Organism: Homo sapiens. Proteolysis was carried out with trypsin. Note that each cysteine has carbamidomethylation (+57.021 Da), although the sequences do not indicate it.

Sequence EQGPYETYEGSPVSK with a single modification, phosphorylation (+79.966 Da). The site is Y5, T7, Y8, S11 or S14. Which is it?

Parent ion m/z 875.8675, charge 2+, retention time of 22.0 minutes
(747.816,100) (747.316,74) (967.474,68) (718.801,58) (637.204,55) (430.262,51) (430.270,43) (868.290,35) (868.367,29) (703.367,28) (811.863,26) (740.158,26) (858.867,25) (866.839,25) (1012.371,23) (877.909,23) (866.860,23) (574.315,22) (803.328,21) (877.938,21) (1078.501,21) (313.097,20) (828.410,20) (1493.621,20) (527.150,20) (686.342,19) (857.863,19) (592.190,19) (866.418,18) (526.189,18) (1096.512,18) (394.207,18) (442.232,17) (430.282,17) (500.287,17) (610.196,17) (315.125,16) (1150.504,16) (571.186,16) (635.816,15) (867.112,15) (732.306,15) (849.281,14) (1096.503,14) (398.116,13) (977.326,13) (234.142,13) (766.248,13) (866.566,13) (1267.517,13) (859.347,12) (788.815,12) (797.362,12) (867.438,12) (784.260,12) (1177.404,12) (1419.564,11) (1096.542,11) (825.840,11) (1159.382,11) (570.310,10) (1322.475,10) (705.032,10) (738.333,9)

b_6 at 784.260, y_9 at 967.474 and y_10 at 1096.512 can be explained by Y5 but not by T7. The signal assigned to y_8 at 866.418, y_9 at 967.474 and y_10 at 1096.512 is compatible with Y5 and not with Y8. Compatible with y_6 at 574.315, y_7 at 703.367 and y_9 at 967.474: Y5. Not compatible: S11. Answer: Y5 (EQGPY[+79.9663]ETYEGSPVSK).

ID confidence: 0.99
Interpreted peaks: y_2 = 234.142, b_3 = 315.125, y_4 = 430.270, internal-GPY[+79.9663]E = 527.150, y_6 = 574.315, b_5-18 = 637.204, y_7-17 = 686.342, y_7 = 703.367, y_12^2 = 718.801, y_13^2 = 747.316, y_13^2+i = 747.816, b_6-18 = 766.248, b_6 = 784.260, y_8 = 866.418, precursor-18^2 = 866.860, b_7-17 = 868.290, y_9 = 967.474, y_10-18 = 1078.501, y_10 = 1096.512, b_9-18 = 1159.382, b_9 = 1177.404, y_12-17 = 1419.564, y_13 = 1493.621